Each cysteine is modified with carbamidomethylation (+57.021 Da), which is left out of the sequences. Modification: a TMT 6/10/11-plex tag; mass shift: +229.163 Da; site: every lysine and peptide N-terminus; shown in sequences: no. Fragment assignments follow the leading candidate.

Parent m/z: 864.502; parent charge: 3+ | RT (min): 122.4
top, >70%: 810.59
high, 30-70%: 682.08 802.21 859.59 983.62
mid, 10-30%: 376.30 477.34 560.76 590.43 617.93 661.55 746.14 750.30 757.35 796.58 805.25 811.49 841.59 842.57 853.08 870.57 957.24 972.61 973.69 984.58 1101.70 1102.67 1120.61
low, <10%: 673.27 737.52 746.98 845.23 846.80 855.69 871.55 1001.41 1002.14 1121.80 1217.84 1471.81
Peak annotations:
376.30 → y1
477.34 → y2
590.43 → y3
661.55 → y4
859.59 → y6
972.61 → y7
1101.70 → y8
1471.81 → y11
805.25 → y12++
757.35 → b5
870.57 → b6
983.62 → b7
1120.61 → b8
560.76 → b8++
617.93 → b9++
682.08 → b10++
746.14 → b11++
810.59 → b12++
1001.41 → b16++
841.59 → y6-H2O
1217.84 → b9-NH3
957.24 → b15-H2O++
871.55 → b6 M+1
973.69 → y7 M+1
984.58 → b7 M+1
1121.80 → b8 M+1
Matches:
1) LVSNNILHNQQELPTALTK 0.99
Molecular formula: C109[13C]8H197N29[15N]2O34 | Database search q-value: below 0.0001 | Protein match: Reticulon-4 (RTN4, Q9NQC3) | Neutral mass: 2590.484 Da | Order not fixed by the main ion series: L1-N5, P14-T15

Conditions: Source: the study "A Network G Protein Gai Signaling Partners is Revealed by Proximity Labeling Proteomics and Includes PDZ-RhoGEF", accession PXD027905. Biological source: Homo sapiens. The digest was prepared with trypsin. Acquisition: CID on Orbitrap Fusion. MS2 resolution: low (0.5 m/z tolerance).